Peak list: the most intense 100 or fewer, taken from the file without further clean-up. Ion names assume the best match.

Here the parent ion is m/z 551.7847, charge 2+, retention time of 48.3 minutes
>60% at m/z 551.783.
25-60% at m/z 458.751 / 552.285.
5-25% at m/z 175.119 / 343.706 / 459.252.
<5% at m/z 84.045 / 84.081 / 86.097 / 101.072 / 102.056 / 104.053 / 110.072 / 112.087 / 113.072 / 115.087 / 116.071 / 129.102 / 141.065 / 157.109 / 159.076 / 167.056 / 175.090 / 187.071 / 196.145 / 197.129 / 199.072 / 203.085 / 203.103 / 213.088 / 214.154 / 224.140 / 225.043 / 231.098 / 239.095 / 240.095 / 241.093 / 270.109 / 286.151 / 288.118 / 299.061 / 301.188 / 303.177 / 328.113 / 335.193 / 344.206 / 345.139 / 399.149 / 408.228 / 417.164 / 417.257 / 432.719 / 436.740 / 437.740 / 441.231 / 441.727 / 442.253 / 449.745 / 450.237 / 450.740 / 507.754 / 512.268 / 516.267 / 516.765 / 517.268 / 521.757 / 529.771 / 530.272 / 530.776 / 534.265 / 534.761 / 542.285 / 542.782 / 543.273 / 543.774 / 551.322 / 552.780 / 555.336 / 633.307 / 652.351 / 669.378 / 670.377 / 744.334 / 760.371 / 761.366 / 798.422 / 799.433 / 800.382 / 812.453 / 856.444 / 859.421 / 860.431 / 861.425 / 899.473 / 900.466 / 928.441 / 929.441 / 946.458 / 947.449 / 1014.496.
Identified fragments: 175.12 = y1, 303.18 = y2, 408.23 = y6++, 516.27 = y8++, 159.08 = b2, 288.12 = b3, 800.38 = b7, 928.44 = b8, 157.11 = y1-H2O, 286.15 = y2-NH3, 442.25 = y3-NH3, 555.34 = y4-NH3, 798.42 = y6-NH3, 1014.50 = y8-NH3, 507.75 = y8-NH3++, 141.07 = b2-H2O, 270.11 = b3-H2O, 542.78 = precursor-H2O++, 543.27 = precursor-NH3++, 551.78 = precursor++, 84.05 = E-H2O immonium, 86.10 = L/I immonium, 101.07 = Q immonium, 102.06 = E immonium, 112.09 = R-NH3 immonium, 516.77 = y8++ M+1, 517.27 = y8++ M+2, 543.77 = precursor-NH3++ M+1, 552.29 = precursor++ M+1, 799.43 = y6-NH3 M+1, 929.44 = b8 M+1
Call: ASEDQLRQR
Match confidence: fairly confident
Modifications: none
Formula: C43H75N17O17
Calculated mass: 1101.5527 Da
Backbone bonds with an ion: 5 of 8
Organism: Homo sapiens
Measured neutral mass: 1101.555 Da
Residues the ladder does not order: D4-R7

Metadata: Species in the dataset: Homo sapiens and Mus musculus. Protease: trypsin. MS instrument: Q Exactive.